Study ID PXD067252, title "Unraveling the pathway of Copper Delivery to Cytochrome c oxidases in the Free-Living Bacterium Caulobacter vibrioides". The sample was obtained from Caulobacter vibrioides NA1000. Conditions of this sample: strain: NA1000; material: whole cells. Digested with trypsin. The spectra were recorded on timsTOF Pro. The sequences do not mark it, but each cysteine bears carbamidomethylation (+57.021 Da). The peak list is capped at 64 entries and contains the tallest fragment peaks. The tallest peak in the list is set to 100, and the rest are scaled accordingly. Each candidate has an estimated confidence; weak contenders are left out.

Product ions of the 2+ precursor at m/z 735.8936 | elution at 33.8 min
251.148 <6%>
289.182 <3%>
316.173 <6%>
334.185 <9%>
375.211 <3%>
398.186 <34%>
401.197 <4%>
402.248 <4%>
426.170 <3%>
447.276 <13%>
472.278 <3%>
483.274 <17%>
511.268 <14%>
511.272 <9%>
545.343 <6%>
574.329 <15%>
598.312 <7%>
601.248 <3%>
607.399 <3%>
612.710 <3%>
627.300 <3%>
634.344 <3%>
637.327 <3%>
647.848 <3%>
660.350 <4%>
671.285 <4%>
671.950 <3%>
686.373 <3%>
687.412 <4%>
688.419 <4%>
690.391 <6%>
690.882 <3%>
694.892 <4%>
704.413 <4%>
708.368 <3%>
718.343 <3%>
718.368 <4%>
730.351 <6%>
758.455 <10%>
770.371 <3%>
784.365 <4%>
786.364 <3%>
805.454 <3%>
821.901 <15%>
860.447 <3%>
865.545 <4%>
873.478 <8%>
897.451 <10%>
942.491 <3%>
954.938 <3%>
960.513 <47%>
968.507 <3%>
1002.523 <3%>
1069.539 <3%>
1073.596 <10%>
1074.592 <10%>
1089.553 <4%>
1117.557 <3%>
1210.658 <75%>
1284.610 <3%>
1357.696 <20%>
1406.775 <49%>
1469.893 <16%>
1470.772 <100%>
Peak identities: y3 (402.248) | y5 (574.329) | y6 (687.412) | y7 (758.455) | y8 (873.478) | y9 (960.513) | y10 (1073.596) | y11 (1210.658) | y12 (1357.696) | b3 (398.186) | b4 (511.268) | b5 (598.312) | b7 (784.365) | b8 (897.451) | b10 (1069.539) | y9-H2O (942.491) | b3-CH4SO (334.185) | a4 (483.274) | p (1470.772) | int. HI (251.148) | y10 iso1 (1074.592)
Ranked matches:
#1 LM[Oxidation]HISDALATLNR (99%)
Modified residues: oxidation on M2
Theoretical neutral mass: 1469.7660 Da
Mass error: +4.5 ppm
Intensity explained: 63%
Backbone bonds with an ion: 9 of 12
Protein: UPF0246 protein CCNA_03496 (CCNA_03496, B8H5B6)
Taxon: Caulobacter vibrioides
Measured neutral mass: 1469.773 Da
Residues the ladder does not order: A9-T10, L11-R13